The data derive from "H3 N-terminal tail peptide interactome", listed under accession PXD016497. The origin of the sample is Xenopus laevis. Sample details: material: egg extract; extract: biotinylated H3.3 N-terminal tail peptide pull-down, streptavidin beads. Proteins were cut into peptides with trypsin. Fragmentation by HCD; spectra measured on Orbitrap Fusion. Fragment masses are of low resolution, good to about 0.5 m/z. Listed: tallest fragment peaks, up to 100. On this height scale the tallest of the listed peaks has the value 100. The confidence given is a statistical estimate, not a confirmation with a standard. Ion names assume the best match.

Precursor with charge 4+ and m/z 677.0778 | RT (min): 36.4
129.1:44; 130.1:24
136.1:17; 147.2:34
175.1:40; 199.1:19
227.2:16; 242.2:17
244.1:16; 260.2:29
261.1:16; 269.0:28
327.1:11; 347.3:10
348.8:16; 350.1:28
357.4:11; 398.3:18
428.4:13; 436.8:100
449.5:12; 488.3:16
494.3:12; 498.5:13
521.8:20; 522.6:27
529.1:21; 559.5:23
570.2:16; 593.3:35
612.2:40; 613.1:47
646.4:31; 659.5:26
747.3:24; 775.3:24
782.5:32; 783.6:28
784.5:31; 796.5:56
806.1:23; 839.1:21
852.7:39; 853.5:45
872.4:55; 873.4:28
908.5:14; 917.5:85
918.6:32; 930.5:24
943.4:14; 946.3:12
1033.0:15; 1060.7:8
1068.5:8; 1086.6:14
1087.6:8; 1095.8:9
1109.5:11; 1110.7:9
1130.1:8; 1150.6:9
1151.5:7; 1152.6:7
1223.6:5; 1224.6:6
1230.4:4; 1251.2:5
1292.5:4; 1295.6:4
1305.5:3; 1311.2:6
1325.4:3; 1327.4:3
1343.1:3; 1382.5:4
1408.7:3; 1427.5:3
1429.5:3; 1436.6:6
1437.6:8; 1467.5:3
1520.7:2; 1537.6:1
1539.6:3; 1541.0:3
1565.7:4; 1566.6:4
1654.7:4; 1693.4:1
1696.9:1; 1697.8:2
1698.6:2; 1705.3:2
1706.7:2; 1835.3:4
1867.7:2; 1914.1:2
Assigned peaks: 436.8 = y(8)^2, 917.5 = b(16)^2, 796.5 = b(14)^2, 872.4 = y(8), 129.1 = y(1)-H2O, 612.2 = b(16)^3 or b(10)^2, 852.7 = b(15)^2, 147.2 = y(1), 646.4 = y(6), 260.2 = y(2), 873.4 = y(8) iso1, 269.0 = b(2), 775.3 = y(7), 747.3 = b(13)^2, 529.1 = b(4), 398.3 = b(3), 242.2 = y(2)-H2O, 136.1 = imm(Y), 488.3 = y(4), 908.5 = b(16)-H2O^2, 498.5 = b(13)^3, 1109.5 = b(20)^2, 1223.6 = b(22)^2
Candidate: HMEMYADKESRGGVLEPEGTVEIK
Assignment confidence: 98%
Modified residues: none
Chemical formula: C115H185N31O40S2
Precursor error: -0.6 ppm
Explained intensity: 45%
Order not fixed by the main ion series: H1-M2, Y5-G13, G19-T20, V21-E22